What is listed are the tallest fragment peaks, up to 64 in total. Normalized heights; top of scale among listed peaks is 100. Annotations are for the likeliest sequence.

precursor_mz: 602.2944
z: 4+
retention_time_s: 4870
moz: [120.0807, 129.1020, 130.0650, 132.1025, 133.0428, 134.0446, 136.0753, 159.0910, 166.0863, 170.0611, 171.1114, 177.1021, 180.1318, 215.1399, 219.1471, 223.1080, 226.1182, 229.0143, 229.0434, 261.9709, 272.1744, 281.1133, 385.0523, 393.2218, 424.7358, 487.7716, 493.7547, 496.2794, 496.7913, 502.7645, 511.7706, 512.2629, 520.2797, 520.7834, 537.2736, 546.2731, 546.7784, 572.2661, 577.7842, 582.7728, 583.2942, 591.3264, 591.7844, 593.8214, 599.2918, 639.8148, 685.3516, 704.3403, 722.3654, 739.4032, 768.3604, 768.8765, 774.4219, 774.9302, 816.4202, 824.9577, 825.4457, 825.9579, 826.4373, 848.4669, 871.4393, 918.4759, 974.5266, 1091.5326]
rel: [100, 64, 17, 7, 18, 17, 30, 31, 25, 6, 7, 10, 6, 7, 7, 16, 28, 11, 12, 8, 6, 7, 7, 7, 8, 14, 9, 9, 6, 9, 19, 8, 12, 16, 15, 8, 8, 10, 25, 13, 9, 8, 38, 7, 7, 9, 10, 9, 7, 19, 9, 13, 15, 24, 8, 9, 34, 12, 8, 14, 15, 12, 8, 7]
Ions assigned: 134.04: y1; 281.11: y2; 572.27: y4; 685.35: y5; 871.44: y6; 848.47: b7; 424.74: b7²⁺; 511.77: b9²⁺; 591.78: b10²⁺; 704.34: b12²⁺; 768.36: b13²⁺; 918.48: b8-NH3; 502.76: b9-H2O²⁺; 582.77: b10-H2O²⁺; 591.33: internal WIKY; 120.08: Imm-F; 133.04: Imm-C(cam); 136.08: Imm-Y; 159.09: Imm-W
Candidates:
* KLRSSFESSC(cam)PQQWIKYFD (very high, 99%)
Bonds covered: 9 of 18
Organism: Homo sapiens
Neutral mass: 2405.148 Da
Order taken from the database: K1-E7, P11-Q12, K16-Y17

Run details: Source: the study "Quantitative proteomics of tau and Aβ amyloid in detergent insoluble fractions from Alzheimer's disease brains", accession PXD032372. The origin of the sample is Homo sapiens. Conditions of this sample: material: frontal cortex; clinical group: Alzheimer's disease. Proteins were cut into peptides with Lys-N. Instrument and fragmentation method: Orbitrap Eclipse, HCD.